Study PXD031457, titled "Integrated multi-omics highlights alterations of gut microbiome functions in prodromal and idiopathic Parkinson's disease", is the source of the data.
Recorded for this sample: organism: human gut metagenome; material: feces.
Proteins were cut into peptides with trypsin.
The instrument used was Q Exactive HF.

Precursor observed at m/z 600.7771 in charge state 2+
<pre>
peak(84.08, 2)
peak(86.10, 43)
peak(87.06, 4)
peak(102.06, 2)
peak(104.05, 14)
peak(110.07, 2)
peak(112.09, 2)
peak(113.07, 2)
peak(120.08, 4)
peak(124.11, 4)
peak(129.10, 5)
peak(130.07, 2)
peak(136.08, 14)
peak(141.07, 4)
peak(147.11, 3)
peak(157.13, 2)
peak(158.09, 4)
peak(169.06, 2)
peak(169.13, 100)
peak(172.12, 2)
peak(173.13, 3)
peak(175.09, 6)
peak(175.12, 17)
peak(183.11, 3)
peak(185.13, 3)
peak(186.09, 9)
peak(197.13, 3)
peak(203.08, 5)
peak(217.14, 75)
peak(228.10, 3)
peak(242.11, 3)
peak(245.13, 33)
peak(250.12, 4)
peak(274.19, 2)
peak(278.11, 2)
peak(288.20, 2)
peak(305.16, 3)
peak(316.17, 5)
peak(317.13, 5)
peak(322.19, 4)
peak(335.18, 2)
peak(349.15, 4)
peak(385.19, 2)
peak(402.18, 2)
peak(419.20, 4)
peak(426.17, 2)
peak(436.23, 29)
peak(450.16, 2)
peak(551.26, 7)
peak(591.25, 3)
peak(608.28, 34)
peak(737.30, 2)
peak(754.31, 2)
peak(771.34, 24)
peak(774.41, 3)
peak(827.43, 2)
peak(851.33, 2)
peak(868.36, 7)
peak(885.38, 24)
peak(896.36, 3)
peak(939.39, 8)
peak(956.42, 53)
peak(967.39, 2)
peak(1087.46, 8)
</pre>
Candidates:
1. LMANYGDNFR	0.99
PTMs: none; Chemical formula: C52H77N15O16S; Calculated monoisotopic mass: 1199.5393 Da; Precursor mass error: +0.3 ppm; Explained intensity: 72%; Bonds covered: 9 of 9; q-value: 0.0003; Order taken from the database: none
What each peak is:
86.10: L/I immonium
87.06: N immonium
104.05: M immonium
112.09: R-17 immonium
120.08: F immonium
136.08: Y immonium
158.09: y1-17
175.09: MA-28 internal
175.12: y1
186.09: AN internal
203.08: MA internal
217.14: a2
245.13: b2
250.12: NY-28 internal
278.11: NY internal
305.16: y2-17
316.17: b3
317.13: MAN internal
322.19: y2
349.15: ANY internal
419.20: y3-17
436.23: y3
450.16: NYGD internal
551.26: y4
591.25: y5-17
608.28: y5
754.31: y6-17
771.34: y6
868.36: y7-17
885.38: y7
939.39: y8-17
956.42: y8
1087.46: y9